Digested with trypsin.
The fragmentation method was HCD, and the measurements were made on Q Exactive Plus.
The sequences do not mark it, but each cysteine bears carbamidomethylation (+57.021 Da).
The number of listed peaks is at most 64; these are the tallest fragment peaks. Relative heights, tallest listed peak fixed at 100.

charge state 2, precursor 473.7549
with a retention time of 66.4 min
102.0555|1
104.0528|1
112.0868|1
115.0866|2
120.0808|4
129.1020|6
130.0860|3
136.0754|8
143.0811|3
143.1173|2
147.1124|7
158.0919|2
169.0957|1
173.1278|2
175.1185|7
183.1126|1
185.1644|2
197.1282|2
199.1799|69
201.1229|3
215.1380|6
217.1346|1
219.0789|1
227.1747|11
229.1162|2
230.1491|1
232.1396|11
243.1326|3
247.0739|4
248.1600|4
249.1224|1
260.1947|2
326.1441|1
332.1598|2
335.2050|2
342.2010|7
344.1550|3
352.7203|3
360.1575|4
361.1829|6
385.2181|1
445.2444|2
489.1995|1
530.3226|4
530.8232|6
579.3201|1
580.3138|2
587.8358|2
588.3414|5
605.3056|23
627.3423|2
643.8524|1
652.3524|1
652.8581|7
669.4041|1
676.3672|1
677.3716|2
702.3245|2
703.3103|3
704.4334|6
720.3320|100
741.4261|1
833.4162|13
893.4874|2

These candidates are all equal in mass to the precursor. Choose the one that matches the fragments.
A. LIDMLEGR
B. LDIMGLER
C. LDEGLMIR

Answer: A

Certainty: secure
Annotation: 720.33 [y6]; 199.18 [a2]; 605.31 [y5]; 833.42 [y7]; 227.17 [b2]; 232.14 [y2]; 342.20 [b3]; 175.12 [y1]; 215.14 [int LE-CO]; 361.18 [y3]; 247.07 [int DM]; 360.16 [int IDM]; 243.13 [int LE]; 201.12 [int ID-CO]; 344.16 [y3-NH3]; 703.31 [y6-NH3]; 229.12 [int ID]; 158.09 [y1-NH3]; 702.32 [y6-H2O]; 102.06 [imm E]; 219.08 [int DM-CO]; 489.20 [int DMLE]; 112.09 [imm R-NH3]; 104.05 [imm M]